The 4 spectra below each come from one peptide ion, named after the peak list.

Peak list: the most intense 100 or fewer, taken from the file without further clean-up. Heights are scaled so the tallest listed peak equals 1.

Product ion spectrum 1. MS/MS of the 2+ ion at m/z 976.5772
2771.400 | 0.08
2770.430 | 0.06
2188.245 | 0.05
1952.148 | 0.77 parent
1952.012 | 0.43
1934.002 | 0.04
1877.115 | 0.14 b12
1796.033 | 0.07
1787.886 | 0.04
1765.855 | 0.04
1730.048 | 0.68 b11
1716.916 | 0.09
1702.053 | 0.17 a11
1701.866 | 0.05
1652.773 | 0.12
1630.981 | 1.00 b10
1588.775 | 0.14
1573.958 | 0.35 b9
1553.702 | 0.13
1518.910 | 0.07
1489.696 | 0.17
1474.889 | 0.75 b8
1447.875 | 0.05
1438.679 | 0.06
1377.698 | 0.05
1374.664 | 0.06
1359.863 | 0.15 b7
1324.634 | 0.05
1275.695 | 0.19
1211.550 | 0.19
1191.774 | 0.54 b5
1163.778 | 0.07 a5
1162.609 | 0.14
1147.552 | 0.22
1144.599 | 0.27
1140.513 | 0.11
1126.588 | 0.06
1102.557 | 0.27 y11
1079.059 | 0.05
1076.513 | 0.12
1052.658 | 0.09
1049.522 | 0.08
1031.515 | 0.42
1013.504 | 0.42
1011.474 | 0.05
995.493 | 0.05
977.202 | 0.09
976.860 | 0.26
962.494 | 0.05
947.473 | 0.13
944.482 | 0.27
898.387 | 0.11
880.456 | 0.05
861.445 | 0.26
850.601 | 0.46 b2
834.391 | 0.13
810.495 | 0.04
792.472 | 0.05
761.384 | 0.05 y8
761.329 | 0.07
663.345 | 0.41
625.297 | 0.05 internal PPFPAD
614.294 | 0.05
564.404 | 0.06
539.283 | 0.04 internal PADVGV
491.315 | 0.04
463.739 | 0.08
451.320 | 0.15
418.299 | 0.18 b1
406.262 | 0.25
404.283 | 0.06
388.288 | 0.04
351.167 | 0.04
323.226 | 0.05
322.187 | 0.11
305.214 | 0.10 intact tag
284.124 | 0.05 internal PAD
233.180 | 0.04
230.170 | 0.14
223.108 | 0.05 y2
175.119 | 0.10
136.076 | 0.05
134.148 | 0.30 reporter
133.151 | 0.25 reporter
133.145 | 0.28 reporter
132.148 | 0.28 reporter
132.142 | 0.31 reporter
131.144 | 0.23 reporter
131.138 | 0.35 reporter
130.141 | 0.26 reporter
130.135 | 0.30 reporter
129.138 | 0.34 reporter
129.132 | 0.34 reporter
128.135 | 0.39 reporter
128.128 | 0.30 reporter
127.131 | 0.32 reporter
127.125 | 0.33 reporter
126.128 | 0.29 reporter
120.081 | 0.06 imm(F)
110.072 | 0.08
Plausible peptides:
1) [TMTpro]-LK[TMTpro]PPFPADVGVFG | 0.99
Elemental formula: C82[13C]14H148N16[15N]4O22; Bonds covered: 9 of 12; Species: Python bivittatus; Measured neutral mass: 1951.140 Da; Residues whose order the peaks leave open: P3-F5, P6-A7

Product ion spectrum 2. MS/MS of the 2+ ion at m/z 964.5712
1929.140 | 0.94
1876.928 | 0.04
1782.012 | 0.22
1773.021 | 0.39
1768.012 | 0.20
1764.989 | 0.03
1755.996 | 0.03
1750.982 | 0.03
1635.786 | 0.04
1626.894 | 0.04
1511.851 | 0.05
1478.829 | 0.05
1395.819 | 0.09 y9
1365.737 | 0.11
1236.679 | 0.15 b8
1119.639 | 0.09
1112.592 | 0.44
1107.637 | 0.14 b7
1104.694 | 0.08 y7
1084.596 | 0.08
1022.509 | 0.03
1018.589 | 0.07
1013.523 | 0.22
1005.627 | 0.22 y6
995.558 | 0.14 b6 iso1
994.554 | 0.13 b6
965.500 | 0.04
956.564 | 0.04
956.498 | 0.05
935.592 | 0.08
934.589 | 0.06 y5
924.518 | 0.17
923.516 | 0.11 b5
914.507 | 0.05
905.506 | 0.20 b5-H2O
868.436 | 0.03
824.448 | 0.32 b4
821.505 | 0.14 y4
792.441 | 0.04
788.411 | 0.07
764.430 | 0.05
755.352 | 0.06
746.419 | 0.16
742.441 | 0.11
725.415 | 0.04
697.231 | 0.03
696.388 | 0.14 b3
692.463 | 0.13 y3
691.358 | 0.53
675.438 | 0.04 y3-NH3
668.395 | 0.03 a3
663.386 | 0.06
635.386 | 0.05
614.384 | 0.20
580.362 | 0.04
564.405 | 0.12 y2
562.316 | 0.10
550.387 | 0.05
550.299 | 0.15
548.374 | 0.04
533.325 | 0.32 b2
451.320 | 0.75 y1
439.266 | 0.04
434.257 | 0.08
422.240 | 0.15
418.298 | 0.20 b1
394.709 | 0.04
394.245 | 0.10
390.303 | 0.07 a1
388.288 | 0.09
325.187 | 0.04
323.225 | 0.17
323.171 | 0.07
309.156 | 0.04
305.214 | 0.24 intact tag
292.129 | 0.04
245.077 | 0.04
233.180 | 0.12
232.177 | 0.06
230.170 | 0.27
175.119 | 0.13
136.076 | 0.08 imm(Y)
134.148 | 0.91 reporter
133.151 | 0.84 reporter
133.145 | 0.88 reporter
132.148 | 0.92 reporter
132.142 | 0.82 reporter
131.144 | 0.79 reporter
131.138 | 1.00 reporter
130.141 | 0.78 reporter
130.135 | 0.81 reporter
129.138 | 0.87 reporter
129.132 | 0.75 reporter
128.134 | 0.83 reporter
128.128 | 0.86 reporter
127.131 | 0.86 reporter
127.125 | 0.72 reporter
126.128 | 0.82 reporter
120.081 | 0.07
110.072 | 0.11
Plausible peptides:
1) [TMTpro]-LDYQVALQ[Deamidated]QLK[TMTpro] | 0.99
Elemental formula: C76[13C]14H148N16[15N]4O25; Bonds covered: 10 of 10; Species: Python bivittatus; Measured neutral mass: 1927.128 Da; Residues whose order the peaks leave open: none

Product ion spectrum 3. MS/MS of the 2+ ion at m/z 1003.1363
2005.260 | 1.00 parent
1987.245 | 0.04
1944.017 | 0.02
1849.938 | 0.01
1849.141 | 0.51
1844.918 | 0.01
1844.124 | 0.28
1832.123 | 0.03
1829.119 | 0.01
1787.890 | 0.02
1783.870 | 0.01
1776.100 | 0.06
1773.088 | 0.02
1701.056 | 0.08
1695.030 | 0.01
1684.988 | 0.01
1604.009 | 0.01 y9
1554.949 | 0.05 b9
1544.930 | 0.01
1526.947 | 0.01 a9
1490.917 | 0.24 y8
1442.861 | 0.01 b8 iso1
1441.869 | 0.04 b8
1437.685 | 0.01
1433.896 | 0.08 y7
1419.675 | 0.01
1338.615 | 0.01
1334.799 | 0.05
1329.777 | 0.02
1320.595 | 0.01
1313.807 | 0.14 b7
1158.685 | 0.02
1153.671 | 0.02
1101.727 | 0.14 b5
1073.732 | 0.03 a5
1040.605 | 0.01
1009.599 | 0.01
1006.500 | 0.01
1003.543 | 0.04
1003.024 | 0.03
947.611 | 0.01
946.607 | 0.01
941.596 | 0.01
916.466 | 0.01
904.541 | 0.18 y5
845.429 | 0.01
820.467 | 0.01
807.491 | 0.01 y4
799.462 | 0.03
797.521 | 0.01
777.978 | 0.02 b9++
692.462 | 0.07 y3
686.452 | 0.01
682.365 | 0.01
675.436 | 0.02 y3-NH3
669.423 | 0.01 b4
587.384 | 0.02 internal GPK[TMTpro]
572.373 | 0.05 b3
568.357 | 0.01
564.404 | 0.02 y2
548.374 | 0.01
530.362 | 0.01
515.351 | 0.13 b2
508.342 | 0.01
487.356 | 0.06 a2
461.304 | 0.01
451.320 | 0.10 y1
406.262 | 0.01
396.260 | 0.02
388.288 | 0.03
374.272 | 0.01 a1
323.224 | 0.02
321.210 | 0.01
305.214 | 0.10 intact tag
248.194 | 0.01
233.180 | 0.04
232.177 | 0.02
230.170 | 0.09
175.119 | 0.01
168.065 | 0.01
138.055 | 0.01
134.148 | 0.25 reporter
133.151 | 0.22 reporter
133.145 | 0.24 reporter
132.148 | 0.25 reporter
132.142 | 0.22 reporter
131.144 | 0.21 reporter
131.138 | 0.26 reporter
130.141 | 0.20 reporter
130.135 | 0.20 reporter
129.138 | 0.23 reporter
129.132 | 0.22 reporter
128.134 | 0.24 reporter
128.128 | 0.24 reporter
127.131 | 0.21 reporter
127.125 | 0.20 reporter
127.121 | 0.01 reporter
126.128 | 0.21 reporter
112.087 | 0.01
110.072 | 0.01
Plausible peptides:
1) [TMTpro]-PIGPK[TMTpro]PDQLK[TMTpro] | 0.99
Elemental formula: C74[13C]21H160N16[15N]6O23; Bonds covered: 9 of 9; Species: Python bivittatus; Measured neutral mass: 2004.258 Da; Residues whose order the peaks leave open: none

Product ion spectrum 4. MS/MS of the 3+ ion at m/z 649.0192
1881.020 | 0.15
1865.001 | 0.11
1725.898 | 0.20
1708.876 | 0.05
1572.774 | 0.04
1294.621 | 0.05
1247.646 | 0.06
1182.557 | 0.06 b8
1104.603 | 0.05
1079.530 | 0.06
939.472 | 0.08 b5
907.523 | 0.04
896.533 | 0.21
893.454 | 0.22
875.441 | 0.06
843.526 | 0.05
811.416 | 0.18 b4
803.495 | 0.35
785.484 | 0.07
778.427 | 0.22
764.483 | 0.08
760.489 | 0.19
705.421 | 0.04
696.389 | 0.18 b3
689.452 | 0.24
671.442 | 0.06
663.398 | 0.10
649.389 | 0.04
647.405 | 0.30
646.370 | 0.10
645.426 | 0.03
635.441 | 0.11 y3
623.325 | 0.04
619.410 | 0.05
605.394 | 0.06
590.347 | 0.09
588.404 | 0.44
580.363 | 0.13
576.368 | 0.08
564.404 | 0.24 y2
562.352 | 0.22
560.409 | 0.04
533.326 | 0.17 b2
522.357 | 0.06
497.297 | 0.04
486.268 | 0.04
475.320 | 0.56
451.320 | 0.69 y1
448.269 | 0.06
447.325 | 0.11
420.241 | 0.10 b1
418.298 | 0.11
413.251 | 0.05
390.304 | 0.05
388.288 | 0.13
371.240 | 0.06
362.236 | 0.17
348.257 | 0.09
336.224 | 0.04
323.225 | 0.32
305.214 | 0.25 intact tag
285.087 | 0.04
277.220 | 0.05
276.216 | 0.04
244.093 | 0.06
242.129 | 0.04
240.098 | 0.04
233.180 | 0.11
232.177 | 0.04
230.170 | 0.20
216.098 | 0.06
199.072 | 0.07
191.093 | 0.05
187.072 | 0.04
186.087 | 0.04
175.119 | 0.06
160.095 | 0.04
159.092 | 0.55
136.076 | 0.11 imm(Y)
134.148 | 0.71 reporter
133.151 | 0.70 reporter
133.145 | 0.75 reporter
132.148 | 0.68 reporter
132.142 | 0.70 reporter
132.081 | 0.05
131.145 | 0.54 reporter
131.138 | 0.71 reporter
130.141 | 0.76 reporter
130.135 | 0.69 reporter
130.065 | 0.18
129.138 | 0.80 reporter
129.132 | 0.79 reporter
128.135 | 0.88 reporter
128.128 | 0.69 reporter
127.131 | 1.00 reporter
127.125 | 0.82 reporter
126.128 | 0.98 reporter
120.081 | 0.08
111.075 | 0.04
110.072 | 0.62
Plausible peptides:
1) [TMTpro]-DLYDQGGEQAIK[TMTpro] | 0.99
Elemental formula: C73[13C]14H139N17[15N]4O28; Bonds covered: 9 of 11; Species: Python bivittatus; Measured neutral mass: 1944.036 Da; Residues whose order the peaks leave open: G6-E8

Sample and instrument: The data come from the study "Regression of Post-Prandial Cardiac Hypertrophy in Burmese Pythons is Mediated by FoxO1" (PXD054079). Sampled organism(s): Python bivittatus. The digesting enzyme was trypsin. Instrument | Q Exactive HF-X. Fragments with a clear isotope pattern were recalculated as singly charged ions.